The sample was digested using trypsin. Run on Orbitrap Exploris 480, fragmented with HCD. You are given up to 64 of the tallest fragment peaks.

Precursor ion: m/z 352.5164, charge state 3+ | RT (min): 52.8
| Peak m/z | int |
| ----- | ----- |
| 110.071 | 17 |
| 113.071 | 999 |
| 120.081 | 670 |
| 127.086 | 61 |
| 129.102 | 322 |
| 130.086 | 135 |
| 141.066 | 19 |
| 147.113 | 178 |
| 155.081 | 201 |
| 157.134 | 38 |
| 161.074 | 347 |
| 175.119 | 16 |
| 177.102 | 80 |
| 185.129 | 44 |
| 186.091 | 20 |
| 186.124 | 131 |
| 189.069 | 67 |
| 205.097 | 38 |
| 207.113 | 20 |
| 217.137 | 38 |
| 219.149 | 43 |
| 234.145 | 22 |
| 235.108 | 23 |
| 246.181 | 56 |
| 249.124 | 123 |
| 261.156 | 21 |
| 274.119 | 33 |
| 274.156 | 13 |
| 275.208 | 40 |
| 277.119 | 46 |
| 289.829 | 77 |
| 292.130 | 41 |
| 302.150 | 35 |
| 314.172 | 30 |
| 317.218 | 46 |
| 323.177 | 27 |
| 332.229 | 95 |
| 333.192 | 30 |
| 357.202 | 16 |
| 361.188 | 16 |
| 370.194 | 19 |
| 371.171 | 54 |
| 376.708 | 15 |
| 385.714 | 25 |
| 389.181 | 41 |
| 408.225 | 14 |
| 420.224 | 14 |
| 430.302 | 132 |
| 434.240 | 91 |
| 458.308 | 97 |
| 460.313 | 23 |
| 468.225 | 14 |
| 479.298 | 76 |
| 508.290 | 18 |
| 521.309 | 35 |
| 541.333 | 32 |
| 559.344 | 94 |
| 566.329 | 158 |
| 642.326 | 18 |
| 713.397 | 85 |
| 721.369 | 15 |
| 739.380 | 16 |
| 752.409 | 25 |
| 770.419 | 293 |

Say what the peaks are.
immonium F 120.08, a2 161.07, y1-H2O 129.10, y7 770.42, internal PG 155.08, y1 147.11, y5 566.33, y1-NH3 130.09, internal GK 186.12, y3 332.23, y8 2+ 434.24, y6 713.40, internal GF-CO 177.10, y8 3+ 289.83, y4 479.30, b2 189.07, internal PG-CO 127.09, internal GFS 292.13, internal PGFS 389.18, y2 275.21, internal GF 205.10, internal PGF 302.15, internal GFS-H2O 274.12, internal FGK 333.19, y7 2+ 385.71, y7-H2O 752.41, internal FS 235.11, internal FS-CO 207.11, y6 2+ 357.20, y7-H2O 2+ 376.71, internal SFGK 420.22

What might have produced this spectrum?
GMPGFSFGKK
Probability: 99%